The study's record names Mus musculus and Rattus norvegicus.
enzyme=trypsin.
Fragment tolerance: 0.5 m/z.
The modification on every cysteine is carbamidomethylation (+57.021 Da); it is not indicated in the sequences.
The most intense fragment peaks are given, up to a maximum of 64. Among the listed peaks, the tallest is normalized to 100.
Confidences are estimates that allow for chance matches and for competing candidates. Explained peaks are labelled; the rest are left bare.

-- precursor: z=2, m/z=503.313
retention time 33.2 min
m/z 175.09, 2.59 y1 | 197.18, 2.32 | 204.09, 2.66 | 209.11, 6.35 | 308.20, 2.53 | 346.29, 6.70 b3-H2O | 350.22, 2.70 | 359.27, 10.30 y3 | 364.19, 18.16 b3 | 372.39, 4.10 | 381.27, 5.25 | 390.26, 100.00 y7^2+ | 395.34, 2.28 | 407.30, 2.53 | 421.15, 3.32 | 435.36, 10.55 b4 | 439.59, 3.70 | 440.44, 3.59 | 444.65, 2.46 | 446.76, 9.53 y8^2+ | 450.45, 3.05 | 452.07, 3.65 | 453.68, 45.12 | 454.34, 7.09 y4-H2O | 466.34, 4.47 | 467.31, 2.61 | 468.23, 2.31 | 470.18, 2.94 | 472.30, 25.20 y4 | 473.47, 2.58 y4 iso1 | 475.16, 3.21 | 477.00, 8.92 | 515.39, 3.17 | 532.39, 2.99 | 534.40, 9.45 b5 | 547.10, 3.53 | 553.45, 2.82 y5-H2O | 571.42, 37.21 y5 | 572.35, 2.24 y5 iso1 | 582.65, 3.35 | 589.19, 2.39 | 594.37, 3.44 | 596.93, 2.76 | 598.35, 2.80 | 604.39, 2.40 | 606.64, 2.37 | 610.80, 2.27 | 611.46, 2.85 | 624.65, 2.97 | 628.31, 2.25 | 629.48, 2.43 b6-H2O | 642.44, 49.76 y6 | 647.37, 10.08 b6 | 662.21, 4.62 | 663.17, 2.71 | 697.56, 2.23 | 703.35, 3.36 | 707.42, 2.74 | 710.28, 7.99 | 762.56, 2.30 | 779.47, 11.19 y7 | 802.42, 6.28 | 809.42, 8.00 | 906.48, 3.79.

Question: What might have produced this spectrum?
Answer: LLHAVLSPR
Probability correct: 0.99
Other possibilities: nothing close

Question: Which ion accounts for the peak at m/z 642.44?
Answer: That's y6 at m/z 642.44, in other words the last 6 residues (AVLSPR), charge 1+.

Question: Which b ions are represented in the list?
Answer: b3, b4, b5 and b6.